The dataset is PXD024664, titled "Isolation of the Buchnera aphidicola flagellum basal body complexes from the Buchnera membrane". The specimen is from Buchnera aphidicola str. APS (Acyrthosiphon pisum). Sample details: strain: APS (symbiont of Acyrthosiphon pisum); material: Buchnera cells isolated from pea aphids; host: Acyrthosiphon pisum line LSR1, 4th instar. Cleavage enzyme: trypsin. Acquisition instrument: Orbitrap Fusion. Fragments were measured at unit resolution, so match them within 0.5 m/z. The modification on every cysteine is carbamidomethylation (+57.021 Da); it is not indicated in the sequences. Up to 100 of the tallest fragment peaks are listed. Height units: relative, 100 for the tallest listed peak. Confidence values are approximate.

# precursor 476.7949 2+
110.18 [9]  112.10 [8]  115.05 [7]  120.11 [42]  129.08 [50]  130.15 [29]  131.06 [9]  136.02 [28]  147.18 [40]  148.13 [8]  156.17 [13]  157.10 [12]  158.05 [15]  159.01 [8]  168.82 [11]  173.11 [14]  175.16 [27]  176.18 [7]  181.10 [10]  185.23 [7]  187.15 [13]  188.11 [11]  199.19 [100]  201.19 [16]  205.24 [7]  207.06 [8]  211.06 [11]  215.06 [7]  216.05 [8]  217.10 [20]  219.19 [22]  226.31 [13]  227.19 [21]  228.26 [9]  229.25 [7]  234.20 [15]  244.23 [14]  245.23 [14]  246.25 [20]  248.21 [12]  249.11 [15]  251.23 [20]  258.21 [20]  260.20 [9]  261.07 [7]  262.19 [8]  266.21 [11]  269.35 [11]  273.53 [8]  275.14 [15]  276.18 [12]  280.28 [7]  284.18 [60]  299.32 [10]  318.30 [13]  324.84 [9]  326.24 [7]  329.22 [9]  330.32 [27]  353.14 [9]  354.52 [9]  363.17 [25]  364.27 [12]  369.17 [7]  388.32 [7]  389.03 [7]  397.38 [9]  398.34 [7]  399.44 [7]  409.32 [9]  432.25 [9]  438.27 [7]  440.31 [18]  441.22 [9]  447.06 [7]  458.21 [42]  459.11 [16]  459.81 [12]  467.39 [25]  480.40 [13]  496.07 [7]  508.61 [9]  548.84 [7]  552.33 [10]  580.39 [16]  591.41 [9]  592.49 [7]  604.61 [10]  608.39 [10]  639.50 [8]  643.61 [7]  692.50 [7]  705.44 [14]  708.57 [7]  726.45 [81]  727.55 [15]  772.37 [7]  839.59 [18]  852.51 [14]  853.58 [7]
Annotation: 147.18 y1; 284.18 y2; 397.38 y3; 639.50 y5; 726.45 y6; 839.59 y7; 227.19 b2; 129.08 y1-H2O; 266.21 y2-H2O; 199.19 a2; 110.18 imm H; 727.55 y6 M+1
Best hit: IISEIIHK [secure, 99%]
Formula: C44H77N11O12
Calculated monoisotopic mass: 951.5753 Da
Precursor mass error: -0.1 ppm
Matched intensity: 28%
Backbone bonds with an ion: 6 of 7
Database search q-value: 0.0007
From protein: Nus factor SuhB (suhB, P57372)
Position in protein: 50-57